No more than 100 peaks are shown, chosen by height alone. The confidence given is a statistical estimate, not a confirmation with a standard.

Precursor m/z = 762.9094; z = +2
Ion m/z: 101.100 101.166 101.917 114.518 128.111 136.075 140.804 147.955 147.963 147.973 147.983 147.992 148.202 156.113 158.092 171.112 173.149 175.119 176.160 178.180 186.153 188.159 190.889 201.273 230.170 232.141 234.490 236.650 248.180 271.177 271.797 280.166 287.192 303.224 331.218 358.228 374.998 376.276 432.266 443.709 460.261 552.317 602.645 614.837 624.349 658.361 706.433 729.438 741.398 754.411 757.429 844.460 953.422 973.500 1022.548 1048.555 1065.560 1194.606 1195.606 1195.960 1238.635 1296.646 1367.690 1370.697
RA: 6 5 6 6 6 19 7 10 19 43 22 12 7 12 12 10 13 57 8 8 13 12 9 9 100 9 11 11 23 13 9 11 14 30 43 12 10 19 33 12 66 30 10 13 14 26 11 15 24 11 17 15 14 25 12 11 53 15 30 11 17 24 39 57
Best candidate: [TMT6plex]-TEPTVSEYTIR [99%]
Modified residues: a TMT 6/10/11-plex tag on the N-terminus
Error: +0.5 ppm
Backbone bonds with an ion: 7 of 10
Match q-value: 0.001
Measured neutral mass: 1523.804 Da
Peak identities: [(136.075, "immonium Y"), (158.092, "y(1)-NH3"), (175.119, "y(1)"), (230.170, "cleaved tag"), (271.177, "y(2)-NH3"), (303.224, "a(1)"), (331.218, "b(1)"), (432.266, "a(2)"), (460.261, "b(2)"), (552.317, "y(4)"), (658.361, "b(4)"), (729.438, "a(5)"), (757.429, "b(5)"), (844.460, "b(6)"), (973.500, "b(7)"), (1065.560, "y(9)"), (1194.606, "y(10)")]

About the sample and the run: Sampled organism(s): Canis lupus familiaris. Recorded for this sample: strain: MDCK-II. The proteins underwent trypsin digestion. The peptides were measured on Orbitrap Fusion Lumos.